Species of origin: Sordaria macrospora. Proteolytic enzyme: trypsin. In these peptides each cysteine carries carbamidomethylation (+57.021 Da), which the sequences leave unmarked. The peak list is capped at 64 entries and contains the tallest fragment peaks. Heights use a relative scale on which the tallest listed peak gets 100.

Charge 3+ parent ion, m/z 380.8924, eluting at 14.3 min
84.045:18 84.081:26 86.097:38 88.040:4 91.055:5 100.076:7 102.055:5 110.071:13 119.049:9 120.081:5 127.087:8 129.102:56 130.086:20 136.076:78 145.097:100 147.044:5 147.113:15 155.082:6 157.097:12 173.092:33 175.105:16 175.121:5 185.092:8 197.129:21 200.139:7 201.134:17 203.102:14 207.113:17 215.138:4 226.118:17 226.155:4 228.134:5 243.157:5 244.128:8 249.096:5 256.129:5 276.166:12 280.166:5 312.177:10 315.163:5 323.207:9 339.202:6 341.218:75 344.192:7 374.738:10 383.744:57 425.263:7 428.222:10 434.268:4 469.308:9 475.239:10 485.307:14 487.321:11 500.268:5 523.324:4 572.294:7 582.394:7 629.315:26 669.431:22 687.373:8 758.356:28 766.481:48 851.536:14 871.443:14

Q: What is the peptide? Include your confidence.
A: TATTPSLKPPK
Chance of being right: 99%

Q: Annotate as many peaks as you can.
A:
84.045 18 unassigned
84.081 26 immonium K-NH3
86.097 38 immonium L/I
88.040 4 unassigned
91.055 5 unassigned
100.076 7 unassigned
102.055 5 unassigned
110.071 13 unassigned
119.049 9 unassigned
120.081 5 unassigned
127.087 8 unassigned
129.102 56 y1-H2O
130.086 20 y1-NH3
136.076 78 unassigned
145.097 100 a2
147.044 5 unassigned
147.113 15 y1
155.082 6 b2-H2O
157.097 12 internal PS-CO
173.092 33 b2
175.105 16 unassigned
175.121 5 unassigned
185.092 8 internal PS
197.129 21 unassigned
200.139 7 unassigned
201.134 17 unassigned
203.102 14 internal TT
207.113 17 unassigned
215.138 4 unassigned
226.118 17 unassigned
226.155 4 y2-H2O
228.134 5 unassigned
243.157 5 unassigned
244.128 8 unassigned
249.096 5 unassigned
256.129 5 b3-H2O
276.166 12 unassigned
280.166 5 unassigned
312.177 10 unassigned
315.163 5 unassigned
323.207 9 y3-H2O
339.202 6 unassigned
341.218 75 y3
344.192 7 unassigned
374.738 10 y7-H2O^2
383.744 57 y7^2
425.263 7 y8-H2O^2
428.222 10 unassigned
434.268 4 y8^2
469.308 9 y4
475.239 10 unassigned
485.307 14 unassigned
487.321 11 unassigned
500.268 5 unassigned
523.324 4 internal PSLKP
572.294 7 unassigned
582.394 7 y5
629.315 26 unassigned
669.431 22 y6
687.373 8 unassigned
758.356 28 unassigned
766.481 48 y7
851.536 14 unassigned
871.443 14 unassigned